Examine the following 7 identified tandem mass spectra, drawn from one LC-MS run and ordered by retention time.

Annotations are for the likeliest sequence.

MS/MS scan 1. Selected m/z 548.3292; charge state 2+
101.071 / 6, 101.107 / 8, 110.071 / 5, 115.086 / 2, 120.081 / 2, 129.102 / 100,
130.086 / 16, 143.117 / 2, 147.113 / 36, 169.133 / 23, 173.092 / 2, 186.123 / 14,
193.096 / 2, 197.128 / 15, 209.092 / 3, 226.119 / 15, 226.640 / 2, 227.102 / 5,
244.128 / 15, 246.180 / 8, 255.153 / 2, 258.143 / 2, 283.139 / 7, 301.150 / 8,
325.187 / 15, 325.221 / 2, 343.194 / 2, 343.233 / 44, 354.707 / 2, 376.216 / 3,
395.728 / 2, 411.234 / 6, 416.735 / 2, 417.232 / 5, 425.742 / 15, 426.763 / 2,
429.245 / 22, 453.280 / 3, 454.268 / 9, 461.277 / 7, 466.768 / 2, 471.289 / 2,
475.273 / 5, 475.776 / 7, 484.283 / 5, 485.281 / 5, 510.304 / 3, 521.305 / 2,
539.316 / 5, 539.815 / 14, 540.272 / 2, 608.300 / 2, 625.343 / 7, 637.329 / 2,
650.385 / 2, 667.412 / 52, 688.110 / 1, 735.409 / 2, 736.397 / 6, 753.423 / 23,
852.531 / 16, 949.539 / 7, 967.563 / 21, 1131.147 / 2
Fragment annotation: y(1) (147.113); y(2) (246.180); y(3) (343.233); y(4) (471.289); y(6) (667.412); y(8) (852.531); y(8)^2+ (426.763); y(9) (967.563); y(9)^2+ (484.283); b(2) (244.128); b(3) (301.150); b(4) (429.245); b(7) (753.423); b(8)^2+ (425.742); b(9) (949.539); b(9)^2+ (475.273); y(1)-H2O (129.102); y(1)-NH3 (130.086); y(3)-H2O (325.221); y(4)-H2O (453.280); y(4)-NH3 (454.268); y(6)-NH3 (650.385); b(2)-H2O (226.119); b(2)-NH3 (227.102); b(3)-H2O (283.139); b(4)-H2O (411.234); b(7)-H2O (735.409); b(7)-NH3 (736.397); b(8)-H2O^2+ (416.735); b(8)-NH3^2+ (417.232); b(9)-NH3^2+ (466.768); a(1) (101.107); precursor-H2O^2+ (539.316); precursor-NH3^2+ (539.815); PV-CO internal (169.133); GK internal (186.123); PV internal (197.128); PVQ internal (325.187); PVQPV internal (521.305); immonium Q (101.071)
What it could be:
1. KDGKPVQPVK (near certain)
Calculated monoisotopic mass: 1094.6448 Da; Matched intensity: 89%; Bonds covered: 8 of 9

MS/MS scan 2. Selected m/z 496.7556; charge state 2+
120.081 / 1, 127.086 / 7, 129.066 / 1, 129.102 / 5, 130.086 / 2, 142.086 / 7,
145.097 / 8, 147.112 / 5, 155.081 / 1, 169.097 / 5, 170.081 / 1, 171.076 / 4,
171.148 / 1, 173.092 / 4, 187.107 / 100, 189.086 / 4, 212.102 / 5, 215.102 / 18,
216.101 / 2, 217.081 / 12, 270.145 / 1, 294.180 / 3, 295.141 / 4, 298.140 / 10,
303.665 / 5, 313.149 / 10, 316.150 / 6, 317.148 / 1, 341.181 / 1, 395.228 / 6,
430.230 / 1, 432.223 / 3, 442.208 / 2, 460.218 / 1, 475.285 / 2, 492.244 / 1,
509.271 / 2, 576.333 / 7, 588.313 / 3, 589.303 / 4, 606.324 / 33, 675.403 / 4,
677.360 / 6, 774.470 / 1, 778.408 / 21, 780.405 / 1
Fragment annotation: y(1) (147.112); y(2) (294.180); y(3) (395.228); y(4) (509.271); y(5) (606.324); y(5)^2+ (303.665); y(6) (677.360); y(7) (778.408); b(2) (215.102); b(3) (316.150); y(1)-H2O (129.102); y(1)-NH3 (130.086); y(4)-NH3 (492.244); y(5)-H2O (588.313); y(5)-NH3 (589.303); b(3)-H2O (298.140); a(2) (187.107); TA-CO internal (145.097); TA-H2O internal (155.081); AP internal (169.097); TA internal (173.092); PN internal (212.102); TAP internal (270.145); PNT-H2O internal (295.141); PNT internal (313.149); PNTF internal (460.218); immonium F (120.081)
What it could be:
1. DVTAPNTFK (near certain)
Calculated monoisotopic mass: 991.4975 Da; Matched intensity: 81%; Bonds covered: 7 of 8

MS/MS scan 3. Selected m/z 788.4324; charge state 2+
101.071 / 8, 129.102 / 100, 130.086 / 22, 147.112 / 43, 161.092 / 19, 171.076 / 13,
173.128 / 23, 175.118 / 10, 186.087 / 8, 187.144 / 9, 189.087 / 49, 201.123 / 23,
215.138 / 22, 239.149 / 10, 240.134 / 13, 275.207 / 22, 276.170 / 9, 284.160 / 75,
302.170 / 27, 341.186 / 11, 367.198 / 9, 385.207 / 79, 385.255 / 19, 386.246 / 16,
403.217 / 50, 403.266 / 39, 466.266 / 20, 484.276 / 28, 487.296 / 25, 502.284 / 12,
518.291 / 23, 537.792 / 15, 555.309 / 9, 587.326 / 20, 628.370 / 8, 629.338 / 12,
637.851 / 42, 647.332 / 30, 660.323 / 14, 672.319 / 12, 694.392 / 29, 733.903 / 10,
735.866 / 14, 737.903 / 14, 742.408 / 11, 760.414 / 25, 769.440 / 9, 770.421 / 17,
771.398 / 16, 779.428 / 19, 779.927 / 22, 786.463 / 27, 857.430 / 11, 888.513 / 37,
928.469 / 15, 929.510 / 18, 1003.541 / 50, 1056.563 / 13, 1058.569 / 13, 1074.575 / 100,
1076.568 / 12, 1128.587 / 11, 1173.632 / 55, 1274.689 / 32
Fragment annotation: y(1) (147.112); y(2) (275.207); y(3) (403.266); y(4) (518.291); y(5) (647.332); y(6) (760.414); y(7) (888.513); y(8) (1003.541); y(9) (1074.575); y(9)^2+ (537.792); y(10) (1173.632); y(10)^2+ (587.326); y(11) (1274.689); y(11)^2+ (637.851); y(12)^2+ (694.392); y(13)^2+ (737.903); b(2) (189.087); b(3) (302.170); b(4) (403.217); b(5) (502.284); b(10) (1058.569); y(1)-H2O (129.102); y(1)-NH3 (130.086); y(3)-H2O (385.255); y(6)-H2O (742.408); y(9)-H2O (1056.563); b(2)-H2O (171.076); b(3)-H2O (284.160); b(4)-H2O (385.207); b(5)-H2O (484.276); b(6)-H2O (555.309); a(2) (161.092); precursor-H2O^2+ (779.428); SL-CO internal (173.128); LT-CO internal (187.144); SL internal (201.123); LT internal (215.138); immonium Q (101.071); precursor-H2O^2+ iso1 (779.927)
What it could be:
1. TSLTVADKIEDQKK (near certain)
Calculated monoisotopic mass: 1574.8516 Da; Matched intensity: 79%; Bonds covered: 13 of 13

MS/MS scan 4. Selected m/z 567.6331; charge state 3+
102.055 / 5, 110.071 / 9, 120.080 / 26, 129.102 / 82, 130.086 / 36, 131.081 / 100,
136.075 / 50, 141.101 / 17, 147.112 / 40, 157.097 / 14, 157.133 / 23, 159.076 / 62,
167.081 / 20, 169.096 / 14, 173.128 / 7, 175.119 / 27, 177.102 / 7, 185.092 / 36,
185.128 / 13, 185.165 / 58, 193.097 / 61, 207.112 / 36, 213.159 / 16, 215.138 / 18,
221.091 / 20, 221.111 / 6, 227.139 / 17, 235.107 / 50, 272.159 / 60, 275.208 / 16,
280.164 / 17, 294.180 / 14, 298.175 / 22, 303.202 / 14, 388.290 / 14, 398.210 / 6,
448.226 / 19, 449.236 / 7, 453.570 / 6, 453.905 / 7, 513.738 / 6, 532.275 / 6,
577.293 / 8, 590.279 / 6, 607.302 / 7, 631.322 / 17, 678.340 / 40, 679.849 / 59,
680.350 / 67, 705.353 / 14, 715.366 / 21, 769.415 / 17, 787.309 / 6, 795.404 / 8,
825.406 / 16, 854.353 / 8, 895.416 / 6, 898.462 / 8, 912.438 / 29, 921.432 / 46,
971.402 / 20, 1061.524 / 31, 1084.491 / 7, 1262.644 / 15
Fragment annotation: y(1) (147.112); y(2) (275.208); y(3) (388.290); y(6) (769.415); y(7) (898.462); y(8) (1061.524); y(10)^2+ (631.322); y(11)^2+ (679.849); y(12)^2+ (715.366); b(2) (159.076); b(3) (272.159); y(1)-H2O (129.102); y(1)-NH3 (130.086); a(2) (131.081); PSI-H2O internal (280.164); PSI internal (298.175); PSIYE internal (590.279); immonium E (102.055); immonium H (110.071); immonium Y (136.075); y(11)^2+ iso1 (680.350)
What it could be:
1. SALAPSIYEHEDIKK (near certain)
Calculated monoisotopic mass: 1699.8781 Da; Matched intensity: 48%; Bonds covered: 10 of 14

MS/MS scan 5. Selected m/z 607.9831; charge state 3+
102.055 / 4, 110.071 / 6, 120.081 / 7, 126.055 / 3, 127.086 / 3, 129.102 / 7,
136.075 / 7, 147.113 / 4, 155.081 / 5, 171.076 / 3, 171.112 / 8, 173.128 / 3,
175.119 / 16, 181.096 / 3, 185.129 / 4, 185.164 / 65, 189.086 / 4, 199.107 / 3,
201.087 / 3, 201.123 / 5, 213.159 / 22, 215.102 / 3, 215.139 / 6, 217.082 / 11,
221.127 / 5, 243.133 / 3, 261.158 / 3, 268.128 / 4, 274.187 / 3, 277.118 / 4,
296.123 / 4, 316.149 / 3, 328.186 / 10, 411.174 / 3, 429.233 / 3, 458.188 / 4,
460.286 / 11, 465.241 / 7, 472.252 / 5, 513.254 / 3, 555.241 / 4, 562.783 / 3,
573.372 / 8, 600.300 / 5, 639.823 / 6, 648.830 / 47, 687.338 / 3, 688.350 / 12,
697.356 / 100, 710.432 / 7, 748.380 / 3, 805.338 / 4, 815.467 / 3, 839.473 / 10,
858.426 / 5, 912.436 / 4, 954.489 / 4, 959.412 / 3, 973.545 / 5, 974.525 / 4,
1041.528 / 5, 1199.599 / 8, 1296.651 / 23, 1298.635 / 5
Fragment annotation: y(1) (175.119); y(2) (274.187); y(4) (460.286); y(5) (573.372); y(6) (710.432); y(7) (839.473); y(8) (954.489); y(9) (1041.528); y(11) (1199.599); y(11)^2+ (600.300); y(12) (1296.651); y(12)^2+ (648.830); y(13)^2+ (697.356); b(2) (213.159); b(3) (328.186); b(4) (429.233); y(10)-H2O^2+ (562.783); y(12)-H2O^2+ (639.823); y(13)-H2O^2+ (688.350); a(2) (185.164); PG-CO internal (127.086); PG internal (155.081); TS-H2O internal (171.076); TP-CO internal (171.112); LS-CO internal (173.128); TP-H2O internal (181.096); TS internal (189.086); TP internal (199.107); LS internal (201.123); VD internal (215.102); DT internal (217.082); VDT internal (316.149); PGTSD internal (458.188); PPGTSD internal (555.241); immonium E (102.055); immonium H (110.071)
What it could be:
1. IVDTPPGTSDEHLSVVR (near certain)
Calculated monoisotopic mass: 1820.9268 Da; Matched intensity: 78%; Bonds covered: 13 of 16

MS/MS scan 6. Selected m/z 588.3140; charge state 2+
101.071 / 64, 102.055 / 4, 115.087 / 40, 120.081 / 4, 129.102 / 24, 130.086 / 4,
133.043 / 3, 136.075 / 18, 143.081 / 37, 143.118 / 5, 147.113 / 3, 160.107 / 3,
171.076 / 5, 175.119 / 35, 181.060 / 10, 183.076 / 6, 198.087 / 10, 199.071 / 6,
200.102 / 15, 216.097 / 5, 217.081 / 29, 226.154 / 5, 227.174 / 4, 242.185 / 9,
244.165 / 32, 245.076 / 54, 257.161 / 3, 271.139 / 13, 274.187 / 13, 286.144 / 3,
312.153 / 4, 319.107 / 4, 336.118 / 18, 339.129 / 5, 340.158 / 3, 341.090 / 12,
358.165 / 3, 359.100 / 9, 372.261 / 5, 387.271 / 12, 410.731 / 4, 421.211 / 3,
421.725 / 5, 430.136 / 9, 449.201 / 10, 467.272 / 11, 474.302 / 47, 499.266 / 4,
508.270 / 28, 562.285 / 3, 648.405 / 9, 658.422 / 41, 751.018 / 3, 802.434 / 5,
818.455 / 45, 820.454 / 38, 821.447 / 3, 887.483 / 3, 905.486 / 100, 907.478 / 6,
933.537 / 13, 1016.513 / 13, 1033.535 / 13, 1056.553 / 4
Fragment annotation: y(1) (175.119); y(2) (274.187); y(3) (387.271); y(4) (474.302); y(6) (658.422); y(7) (818.455); y(8) (905.486); y(9) (1033.535); b(2) (143.081); b(3) (271.139); y(2)-NH3 (257.161); y(8)-H2O (887.483); y(9)-NH3 (1016.513); y(9)-H2O^2+ (508.270); b(4)-H2O (340.158); a(2) (115.087); QS-H2O internal (198.087); AQ internal (200.102); QS internal (216.097); SC[+57.0215]A internal (319.107); immonium Q (101.071); immonium C(cam) (133.043)
What it could be:
1. AAQSC[+57.0215]ALSLVR (near certain)
Calculated monoisotopic mass: 1174.6128 Da; Matched intensity: 57%; Bonds covered: 8 of 10

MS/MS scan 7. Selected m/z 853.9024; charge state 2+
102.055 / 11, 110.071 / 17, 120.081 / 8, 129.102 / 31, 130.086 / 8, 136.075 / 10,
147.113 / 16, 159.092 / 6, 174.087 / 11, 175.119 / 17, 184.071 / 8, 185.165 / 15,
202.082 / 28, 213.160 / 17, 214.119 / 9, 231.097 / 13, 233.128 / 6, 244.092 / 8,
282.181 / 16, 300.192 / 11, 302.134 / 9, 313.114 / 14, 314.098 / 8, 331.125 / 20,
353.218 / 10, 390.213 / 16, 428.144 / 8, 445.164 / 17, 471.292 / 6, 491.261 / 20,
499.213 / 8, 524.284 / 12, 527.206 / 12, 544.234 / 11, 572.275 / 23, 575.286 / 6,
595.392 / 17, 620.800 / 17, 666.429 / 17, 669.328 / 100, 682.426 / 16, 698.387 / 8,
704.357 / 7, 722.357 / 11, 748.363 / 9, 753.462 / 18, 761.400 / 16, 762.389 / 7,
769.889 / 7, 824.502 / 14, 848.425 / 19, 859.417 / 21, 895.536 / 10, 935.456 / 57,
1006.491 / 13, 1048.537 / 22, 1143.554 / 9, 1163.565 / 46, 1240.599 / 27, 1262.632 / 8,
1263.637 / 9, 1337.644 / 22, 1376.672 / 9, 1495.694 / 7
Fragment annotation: y(1) (147.113); y(3) (390.213); y(4) (491.261); y(9) (848.425); y(10) (935.456); y(11) (1048.537); y(12) (1163.565); y(13) (1262.632); y(14) (1376.672); b(2) (202.082); b(3) (331.125); b(4) (445.164); b(5) (544.234); y(1)-H2O (129.102); y(1)-NH3 (130.086); b(2)-H2O (184.071); b(3)-H2O (313.114); b(3)-NH3 (314.098); b(4)-NH3 (428.144); b(5)-NH3 (527.206); a(2) (174.087); GGV internal (214.119); immonium E (102.055); immonium W (159.092); y(13) iso1 (1263.637)
What it could be:
1. NSENVDISSGGGVTGWK (near certain)
Calculated monoisotopic mass: 1705.7907 Da; Matched intensity: 42%; Bonds covered: 10 of 16

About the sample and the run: Species: Homo sapiens. Cells lysed in 8 M urea with iodoacetamide, sequential Lys-C/trypsin in-solution digestion, C18 Sep-Pak cleanup, 24 reversed-phase peptide fractions, LC-MS/MS on Q Exactive, Mascot search against Swiss-Prot. The sample: run type: fraction series; strain: MHCC97H; material: cells; health: hepatocellular carcinoma; method: Q Exactive, data-dependent LC-MS/MS. The fragmentation method was HCD.